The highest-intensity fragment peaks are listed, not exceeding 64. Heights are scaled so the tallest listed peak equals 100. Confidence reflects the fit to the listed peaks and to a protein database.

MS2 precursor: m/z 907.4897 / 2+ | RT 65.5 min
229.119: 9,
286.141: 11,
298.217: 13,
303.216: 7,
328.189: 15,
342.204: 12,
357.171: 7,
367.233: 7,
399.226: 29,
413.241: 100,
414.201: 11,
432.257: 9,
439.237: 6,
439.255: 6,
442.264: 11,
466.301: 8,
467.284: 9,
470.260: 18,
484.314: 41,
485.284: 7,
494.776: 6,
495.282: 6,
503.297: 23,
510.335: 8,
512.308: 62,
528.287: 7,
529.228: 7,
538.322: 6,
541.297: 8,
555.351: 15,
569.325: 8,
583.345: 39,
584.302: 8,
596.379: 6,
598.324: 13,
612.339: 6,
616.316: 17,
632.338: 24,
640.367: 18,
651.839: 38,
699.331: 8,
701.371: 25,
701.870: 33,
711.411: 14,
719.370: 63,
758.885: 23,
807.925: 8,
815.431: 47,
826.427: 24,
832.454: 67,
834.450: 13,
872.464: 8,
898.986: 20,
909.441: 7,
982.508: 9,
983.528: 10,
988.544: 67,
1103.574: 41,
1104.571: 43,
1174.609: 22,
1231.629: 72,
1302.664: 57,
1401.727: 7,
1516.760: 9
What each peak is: 413.241 -> b4, 1231.629 -> y12, 988.544 -> y9, 832.454 -> y7, 719.370 -> y6, 512.308 -> b5, 1302.664 -> y13, 815.431 -> y7-NH3, 1104.571 -> y10+i, 1103.574 -> y10, 484.314 -> a5, 583.345 -> b6, 651.839 -> y13^2, 701.870 -> y14^2+i, 701.371 -> y14^2, 826.427 -> b9, 503.297 -> y4, 1174.609 -> y11, 898.986 -> precursor-NH3^2, 640.367 -> b7, 616.316 -> y12^2, 555.351 -> a6, 711.411 -> b8, 342.204 -> VLE internal, 229.119 -> EV internal, 982.508 -> b11, 432.257 -> y3, 1401.727 -> y14, 303.216 -> y2, 485.284 -> y4-H2O, 495.282 -> y9^2+i, 494.776 -> y9^2
Ranked matches:
* AVLEVAGADGVITDAERK	0.99
Modifications: none | Chemical formula: C77H132N22O28 | Mass error: +3.7 ppm | Intensity explained: 75% | Bonds covered: 11 of 17 | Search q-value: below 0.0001 | Protein: Co-chaperone DjlA N-terminal domain-containing protein (IZO911_LOCUS16464, A0A814F6K2) | Observed mass: 1812.965 Da | Order not shown by the fragments: A1-E4, G10-V11, T13-D14, R17-K18

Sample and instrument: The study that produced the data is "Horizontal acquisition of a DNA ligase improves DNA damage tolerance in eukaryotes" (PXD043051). Taxonomy: Adineta vaga. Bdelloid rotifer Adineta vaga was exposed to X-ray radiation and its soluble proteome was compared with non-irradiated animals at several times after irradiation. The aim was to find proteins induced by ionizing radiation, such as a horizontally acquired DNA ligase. The sample: material: whole animal soluble protein extract. Proteolytic enzyme: trypsin. Acquired on timsTOF Pro.